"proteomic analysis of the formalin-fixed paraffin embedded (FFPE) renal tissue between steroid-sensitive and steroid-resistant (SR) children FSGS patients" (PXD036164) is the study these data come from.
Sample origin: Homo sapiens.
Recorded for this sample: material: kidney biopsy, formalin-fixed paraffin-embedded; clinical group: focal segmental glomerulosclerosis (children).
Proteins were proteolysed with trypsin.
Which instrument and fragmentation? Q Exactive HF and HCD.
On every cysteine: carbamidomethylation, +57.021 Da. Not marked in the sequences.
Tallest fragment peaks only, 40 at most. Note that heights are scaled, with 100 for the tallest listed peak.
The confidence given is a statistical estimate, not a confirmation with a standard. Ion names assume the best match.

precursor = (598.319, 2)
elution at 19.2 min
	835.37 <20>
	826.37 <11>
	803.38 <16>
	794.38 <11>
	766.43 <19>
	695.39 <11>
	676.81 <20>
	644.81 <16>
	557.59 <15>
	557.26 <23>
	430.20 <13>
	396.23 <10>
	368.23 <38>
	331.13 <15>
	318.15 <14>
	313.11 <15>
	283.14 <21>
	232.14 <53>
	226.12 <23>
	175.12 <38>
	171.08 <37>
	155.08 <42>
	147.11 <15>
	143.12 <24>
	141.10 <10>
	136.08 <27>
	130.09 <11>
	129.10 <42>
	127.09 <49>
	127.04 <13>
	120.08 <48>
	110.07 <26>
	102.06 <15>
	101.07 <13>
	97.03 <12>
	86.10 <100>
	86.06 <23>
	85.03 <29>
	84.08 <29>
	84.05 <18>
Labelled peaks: 175.12 y_1 +R, 695.39 y_7, 766.43 y_8 +A, 331.13 b_4, 430.20 b_5 +V, 313.11 b_4-H2O, 86.10 immonium L/I, 110.07 immonium H
Top candidate: [Formyl]-GSTGVAAAAGLHR (confidence 0.15); alternatively GST[Formyl]GVAAAAGLHR (confidence 0.05); alternatively GS[Formyl]TGVAAAAGLHR (confidence 0.05)